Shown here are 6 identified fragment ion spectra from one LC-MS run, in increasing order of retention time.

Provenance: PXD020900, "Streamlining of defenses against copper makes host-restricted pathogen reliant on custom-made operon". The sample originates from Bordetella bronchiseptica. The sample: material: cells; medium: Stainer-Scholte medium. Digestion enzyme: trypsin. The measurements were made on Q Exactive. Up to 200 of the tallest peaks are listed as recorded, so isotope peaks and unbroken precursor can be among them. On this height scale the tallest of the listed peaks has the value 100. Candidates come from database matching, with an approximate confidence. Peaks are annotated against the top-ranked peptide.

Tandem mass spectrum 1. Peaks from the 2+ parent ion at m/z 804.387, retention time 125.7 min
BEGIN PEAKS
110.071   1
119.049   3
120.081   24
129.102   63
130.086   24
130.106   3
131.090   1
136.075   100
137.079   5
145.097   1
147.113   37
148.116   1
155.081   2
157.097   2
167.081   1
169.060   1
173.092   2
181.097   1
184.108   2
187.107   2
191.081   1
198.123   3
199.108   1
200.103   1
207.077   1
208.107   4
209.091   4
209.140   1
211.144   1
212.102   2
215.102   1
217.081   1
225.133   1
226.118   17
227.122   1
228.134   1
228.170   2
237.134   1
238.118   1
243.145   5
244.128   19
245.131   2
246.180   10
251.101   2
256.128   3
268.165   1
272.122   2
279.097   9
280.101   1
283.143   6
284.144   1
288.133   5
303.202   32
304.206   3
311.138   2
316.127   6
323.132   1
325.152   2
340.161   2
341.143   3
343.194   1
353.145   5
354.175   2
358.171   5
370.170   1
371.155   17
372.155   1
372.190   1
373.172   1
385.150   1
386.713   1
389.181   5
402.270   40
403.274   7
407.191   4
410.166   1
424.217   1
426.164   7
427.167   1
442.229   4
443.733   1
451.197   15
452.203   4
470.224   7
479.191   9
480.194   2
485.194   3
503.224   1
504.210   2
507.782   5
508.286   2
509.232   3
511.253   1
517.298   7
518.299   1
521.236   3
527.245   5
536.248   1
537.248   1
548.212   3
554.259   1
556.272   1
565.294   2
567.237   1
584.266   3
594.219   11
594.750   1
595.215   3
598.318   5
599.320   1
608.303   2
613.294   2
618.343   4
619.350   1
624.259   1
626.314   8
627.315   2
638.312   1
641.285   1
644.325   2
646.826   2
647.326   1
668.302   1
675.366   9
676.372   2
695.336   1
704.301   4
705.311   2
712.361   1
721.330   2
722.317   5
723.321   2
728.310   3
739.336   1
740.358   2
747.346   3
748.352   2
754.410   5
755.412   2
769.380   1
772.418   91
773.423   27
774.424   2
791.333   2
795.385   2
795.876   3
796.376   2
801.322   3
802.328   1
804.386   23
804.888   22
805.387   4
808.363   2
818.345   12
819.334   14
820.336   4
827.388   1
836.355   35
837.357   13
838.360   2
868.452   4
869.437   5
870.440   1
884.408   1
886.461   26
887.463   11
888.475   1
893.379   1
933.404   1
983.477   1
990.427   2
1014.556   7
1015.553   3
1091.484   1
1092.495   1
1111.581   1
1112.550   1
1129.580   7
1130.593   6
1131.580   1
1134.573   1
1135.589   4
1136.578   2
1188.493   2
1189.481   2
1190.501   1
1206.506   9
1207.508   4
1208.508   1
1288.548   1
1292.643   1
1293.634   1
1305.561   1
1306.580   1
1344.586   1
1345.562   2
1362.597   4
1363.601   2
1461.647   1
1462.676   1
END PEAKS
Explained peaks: F immonium 120.08, y1-H2O 129.10, y1-NH3 130.09, y1-H2O iso1 130.11, y1-NH3 iso1 131.09, Y immonium 136.08, Y immonium iso1 137.08, y1 147.11, y1 iso1 148.12, int. PG 155.08, int. VG 157.10, b2 169.06, int. NP-CO 184.11, int. DV-CO 187.11, int. NP 212.10, int. DV 215.10, int. TD 217.08, y2-H2O 228.17, int. PGT-H2O 238.12, int. KN 243.15, int. DK 244.13, int. DK iso1 245.13, y2 246.18, int. YD-CO 251.10, int. PGT 256.13, int. DVG 272.12, int. YD 279.10, int. YD iso1 280.10, int. FY-CO 283.14, int. FY-CO iso1 284.14, a3 288.13, y3 303.20, y3 iso1 304.21, int. FY 311.14, b3 316.13, int. DKN 358.17, int. NPGT 370.17, int. PGTD 371.16, int. PGTD iso1 372.16, int. GTDV 373.17, y8++ 386.71, y4 402.27, y4 iso1 403.27, int. YDK 407.19, b7-NH3++ 410.17, int. FYD 426.16, int. FYD iso1 427.17, y9++ 443.73, a4 451.20, a4 iso1 452.20, int. PGTDV 470.22, b4 479.19, b4 iso1 480.19, y10++ 507.78, y10++ iso1 508.29, y5 517.30, y5 iso1 518.30, int. YDKN 521.24, int. PGTDVG 527.25, int. FYDK 554.26, y11++ 565.29, b5 594.22, b11-H2O++ 594.75, y6 618.34, y6 iso1 619.35, y12-NH3++ 638.31, y12++ 646.83, y12++ iso1 647.33, y7 675.37, y7 iso1 676.37, b6-H2O 704.30, b6 722.32, b6 iso1 723.32, y14-NH3++ 740.36, y8-H2O 754.41, y8-H2O iso1 755.41, y8 772.42, y8 iso1 773.42, y8 iso2 774.42, precursor-H2O++ 795.39, precursor-NH3++ 795.88, precursor-NH3++ iso1 796.38, precursor++ 804.39, precursor++ iso1 804.89, precursor++ iso2 805.39, a7 808.36, b7-H2O 818.35, b7-NH3 819.33, b7-NH3 iso1 820.34, b7 836.36, b7 iso1 837.36, b7 iso2 838.36, y9-H2O 868.45, y9-NH3 869.44, y9-NH3 iso1 870.44, y9 886.46, y9 iso1 887.46, b8 933.40, b9 990.43, y10 1014.56, y10 iso1 1015.55, b10 1091.48, b10 iso1 1092.50, y11-H2O 1111.58, y11-NH3 1112.55, y11 1129.58, y11 iso1 1130.59, b11-H2O 1188.49, b11-NH3 1189.48, b11 1206.51, b11 iso1 1207.51, b11 iso2 1208.51, b12-NH3 1288.55, y12 1292.64, b12 1305.56, b13-H2O 1344.59, b13-NH3 1345.56, b13 1362.60, b13 iso1 1363.60
Likeliest peptide: (-17.03)-QGFYDKNPGTDVGVK, 0.99
PTMs: cyclisation to pyroglutamate on the N-terminus | Calculated mass: 1606.7627 Da | Observed mass: 1606.759 Da

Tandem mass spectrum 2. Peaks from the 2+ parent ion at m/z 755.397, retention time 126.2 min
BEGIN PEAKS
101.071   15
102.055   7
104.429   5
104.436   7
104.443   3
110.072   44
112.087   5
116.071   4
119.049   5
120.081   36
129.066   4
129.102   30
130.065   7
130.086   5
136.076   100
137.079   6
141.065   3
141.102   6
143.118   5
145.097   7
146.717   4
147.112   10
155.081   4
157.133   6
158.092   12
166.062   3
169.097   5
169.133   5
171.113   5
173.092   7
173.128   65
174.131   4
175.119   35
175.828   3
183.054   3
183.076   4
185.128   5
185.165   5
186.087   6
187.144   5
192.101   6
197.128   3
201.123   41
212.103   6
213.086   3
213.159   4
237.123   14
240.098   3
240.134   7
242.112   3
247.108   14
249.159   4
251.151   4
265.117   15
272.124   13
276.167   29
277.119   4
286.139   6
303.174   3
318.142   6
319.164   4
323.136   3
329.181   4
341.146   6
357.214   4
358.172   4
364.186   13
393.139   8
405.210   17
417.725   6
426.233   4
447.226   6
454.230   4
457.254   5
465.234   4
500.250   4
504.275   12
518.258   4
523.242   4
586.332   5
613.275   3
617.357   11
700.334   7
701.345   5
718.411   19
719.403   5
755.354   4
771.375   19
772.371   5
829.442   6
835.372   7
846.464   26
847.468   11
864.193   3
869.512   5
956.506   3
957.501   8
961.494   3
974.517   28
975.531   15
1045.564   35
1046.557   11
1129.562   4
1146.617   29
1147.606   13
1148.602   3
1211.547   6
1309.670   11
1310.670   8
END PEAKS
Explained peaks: Q immonium 101.07, E immonium 102.06, R-NH3 immonium 112.09, Y immonium 136.08, Y immonium iso1 137.08, int. TA-CO 145.10, int. TA-H2O 155.08, y1-NH3 158.09, int. TA 173.09, a2 173.13, a2 iso1 174.13, y1 175.12, int. LV-CO 185.17, b2 201.12, int. LV 213.16, int. YT-CO 237.12, int. YT-H2O 247.11, int. YT 265.12, y2 276.17, int. QQT 358.17, b3 364.19, y3 405.21, b4-H2O 447.23, b4 465.23, y4 504.28, b5-H2O 518.26, y5 617.36, y6 718.41, y7-NH3 829.44, y7 846.46, y7 iso1 847.47, y8-H2O 956.51, y8-NH3 957.50, y8 974.52, y9 1045.56, y10 1146.62, y11 1309.67, y11 iso1 1310.67
Likeliest peptide: SLYTAQQTLVETR, 0.99
PTMs: none | Calculated mass: 1508.7835 Da | Observed mass: 1508.779 Da

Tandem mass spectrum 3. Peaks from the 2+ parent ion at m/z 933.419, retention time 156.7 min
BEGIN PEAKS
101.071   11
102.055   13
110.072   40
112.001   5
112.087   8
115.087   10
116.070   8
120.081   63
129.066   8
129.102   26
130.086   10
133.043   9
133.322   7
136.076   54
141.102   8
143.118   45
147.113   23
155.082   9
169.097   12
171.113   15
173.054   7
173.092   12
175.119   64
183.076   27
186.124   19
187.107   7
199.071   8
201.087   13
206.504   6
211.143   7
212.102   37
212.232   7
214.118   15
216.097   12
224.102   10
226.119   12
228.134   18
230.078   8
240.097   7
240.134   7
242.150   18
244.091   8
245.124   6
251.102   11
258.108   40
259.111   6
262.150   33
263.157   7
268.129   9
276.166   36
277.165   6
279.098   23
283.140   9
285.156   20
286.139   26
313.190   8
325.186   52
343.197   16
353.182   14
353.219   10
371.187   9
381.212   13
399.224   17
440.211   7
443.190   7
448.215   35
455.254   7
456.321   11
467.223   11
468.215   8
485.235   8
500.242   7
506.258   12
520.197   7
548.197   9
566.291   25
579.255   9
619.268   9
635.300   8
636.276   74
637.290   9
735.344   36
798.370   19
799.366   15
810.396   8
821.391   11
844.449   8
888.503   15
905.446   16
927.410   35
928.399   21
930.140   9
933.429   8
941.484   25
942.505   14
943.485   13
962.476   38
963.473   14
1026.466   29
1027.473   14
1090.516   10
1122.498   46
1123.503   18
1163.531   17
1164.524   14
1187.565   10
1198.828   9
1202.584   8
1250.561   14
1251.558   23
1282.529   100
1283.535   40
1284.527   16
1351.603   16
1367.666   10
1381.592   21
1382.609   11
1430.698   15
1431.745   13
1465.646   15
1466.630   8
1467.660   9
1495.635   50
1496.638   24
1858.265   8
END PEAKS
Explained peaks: a1 102.06, R-NH3 immonium 112.09, C(cam) immonium 133.04, a2 173.09, y1 175.12, b2-H2O 183.08, b2 201.09, int. GGI 228.13, b3-H2O 240.10, int. AGI 242.15, y2-NH3 245.12, b3 258.11, b3 iso1 259.11, y2 262.15, int. GIN 285.16, a4 343.20, b4-H2O 353.18, b4 371.19, y4 448.22, b5-H2O 467.22, b5 485.24, b6-H2O 566.29, y5 579.26, y6 636.28, y7 735.34, y9 905.45, y10 962.48, y10 iso1 963.47, y11 1122.50, y11 iso1 1123.50, y12 1282.53, y12 iso1 1283.54, y13 1381.59, y14 1495.64, y14 iso1 1496.64
Likeliest peptide: EAGINVC(+57.02)C(+57.02)GGIVGMGESR, 0.99
PTMs: carbamidomethylation on C7 and carbamidomethylation on C8 | Calculated mass: 1864.8230 Da | Observed mass: 1864.823 Da

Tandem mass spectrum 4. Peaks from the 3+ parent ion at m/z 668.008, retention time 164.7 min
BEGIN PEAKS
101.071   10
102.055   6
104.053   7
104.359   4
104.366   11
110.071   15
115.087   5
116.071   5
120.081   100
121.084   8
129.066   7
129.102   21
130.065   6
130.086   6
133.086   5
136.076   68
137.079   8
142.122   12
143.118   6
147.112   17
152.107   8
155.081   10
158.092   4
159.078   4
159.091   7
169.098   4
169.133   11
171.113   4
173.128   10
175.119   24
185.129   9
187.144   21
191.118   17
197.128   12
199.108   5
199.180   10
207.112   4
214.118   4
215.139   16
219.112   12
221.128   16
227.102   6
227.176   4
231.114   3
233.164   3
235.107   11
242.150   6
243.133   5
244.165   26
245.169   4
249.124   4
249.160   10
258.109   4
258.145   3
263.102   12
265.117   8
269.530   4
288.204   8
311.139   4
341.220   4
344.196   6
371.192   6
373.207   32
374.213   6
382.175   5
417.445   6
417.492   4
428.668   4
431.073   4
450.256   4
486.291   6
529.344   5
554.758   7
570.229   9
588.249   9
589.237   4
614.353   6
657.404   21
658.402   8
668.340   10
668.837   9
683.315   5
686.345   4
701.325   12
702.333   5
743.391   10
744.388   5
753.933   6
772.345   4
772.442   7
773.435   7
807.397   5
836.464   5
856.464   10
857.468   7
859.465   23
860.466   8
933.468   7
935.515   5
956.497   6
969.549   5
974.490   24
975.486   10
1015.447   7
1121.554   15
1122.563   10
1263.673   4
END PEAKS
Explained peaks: Q immonium 101.07, E immonium 102.06, H immonium 110.07, y1-H2O 129.10, y1-NH3 130.09, Y immonium 136.08, Y immonium iso1 137.08, y1 147.11, y2-H2O 258.15, int. IEQ 371.19, y3 373.21, y3 iso1 374.21, y4 486.29, b5-H2O 570.23, y5 614.35, b6-H2O 683.32, b6 701.33, b6 iso1 702.33, y6 743.39, y6 iso1 744.39, y7 856.46, y7 iso1 857.47, y8 969.55, b10-H2O 1015.45
Likeliest peptide: HGEYTLASSSLIEQLPEK, 0.99
PTMs: none | Calculated mass: 2001.0055 Da | Observed mass: 2001.002 Da

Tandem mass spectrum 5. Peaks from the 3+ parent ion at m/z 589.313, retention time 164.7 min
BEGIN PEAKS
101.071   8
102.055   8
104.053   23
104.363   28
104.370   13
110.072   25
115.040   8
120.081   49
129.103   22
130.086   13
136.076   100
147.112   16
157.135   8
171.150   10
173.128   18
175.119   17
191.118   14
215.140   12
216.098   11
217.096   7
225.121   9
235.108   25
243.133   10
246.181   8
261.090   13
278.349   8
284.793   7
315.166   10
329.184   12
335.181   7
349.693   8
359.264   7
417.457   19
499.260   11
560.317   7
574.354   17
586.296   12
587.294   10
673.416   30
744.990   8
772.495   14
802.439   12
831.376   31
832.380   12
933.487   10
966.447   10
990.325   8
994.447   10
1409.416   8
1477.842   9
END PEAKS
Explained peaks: Q immonium 101.07, M immonium 104.05, y1-H2O 129.10, y1-NH3 130.09, Y immonium 136.08, y1 147.11, y2 246.18, int. VSQ 315.17, int. SQL 329.18, y3 359.26, b4 499.26, y5 574.35, b5 586.30, y6 673.42, y7 772.50, b8 831.38, b8 iso1 832.38, a9 966.45, b9 994.45
Likeliest peptide: RLNDSMGGYVVSQLVK, 0.99
PTMs: none | Calculated mass: 1764.9193 Da | Observed mass: 1764.917 Da

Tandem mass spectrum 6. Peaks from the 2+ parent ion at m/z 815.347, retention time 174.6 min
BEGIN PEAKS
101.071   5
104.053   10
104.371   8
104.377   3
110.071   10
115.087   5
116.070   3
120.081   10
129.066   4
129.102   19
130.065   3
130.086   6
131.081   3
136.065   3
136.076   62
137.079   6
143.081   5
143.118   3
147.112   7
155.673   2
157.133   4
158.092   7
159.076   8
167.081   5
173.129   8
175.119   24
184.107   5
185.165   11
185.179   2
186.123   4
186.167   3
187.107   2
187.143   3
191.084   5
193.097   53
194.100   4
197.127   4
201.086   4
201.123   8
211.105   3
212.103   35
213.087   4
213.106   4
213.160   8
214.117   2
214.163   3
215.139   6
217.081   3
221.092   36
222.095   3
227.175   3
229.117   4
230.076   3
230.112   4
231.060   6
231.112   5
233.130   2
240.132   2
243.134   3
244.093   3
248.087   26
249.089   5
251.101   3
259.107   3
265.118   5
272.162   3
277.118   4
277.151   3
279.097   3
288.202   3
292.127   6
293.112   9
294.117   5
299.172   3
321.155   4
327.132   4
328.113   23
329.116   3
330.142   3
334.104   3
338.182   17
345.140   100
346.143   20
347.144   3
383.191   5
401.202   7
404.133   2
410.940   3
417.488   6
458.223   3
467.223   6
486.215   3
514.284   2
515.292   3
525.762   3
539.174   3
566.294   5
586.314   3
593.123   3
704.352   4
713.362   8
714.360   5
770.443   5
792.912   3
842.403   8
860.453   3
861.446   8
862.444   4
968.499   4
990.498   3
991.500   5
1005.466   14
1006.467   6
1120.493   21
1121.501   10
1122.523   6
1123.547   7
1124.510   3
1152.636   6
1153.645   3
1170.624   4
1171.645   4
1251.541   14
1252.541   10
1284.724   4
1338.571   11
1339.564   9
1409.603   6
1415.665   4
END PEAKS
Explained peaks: M immonium 104.05, F immonium 120.08, Y immonium 136.08, Y immonium iso1 137.08, y1-NH3 158.09, y1 175.12, a2 193.10, a2 iso1 194.10, b2 221.09, b2 iso1 222.10, b3 292.13, y2-NH3 321.16, int. SMD 334.10, y2 338.18, y3 467.22, y4 566.29, y5 713.36, y5 iso1 714.36, y6 842.40, y7 1005.47, y7 iso1 1006.47, y8 1120.49, y8 iso1 1121.50, y9 1251.54, y9 iso1 1252.54, y10 1338.57, y10 iso1 1339.56, y11 1409.60
Likeliest peptide: GYASMDYEFVEYR, 0.99
PTMs: none | Calculated mass: 1628.6817 Da | Observed mass: 1628.679 Da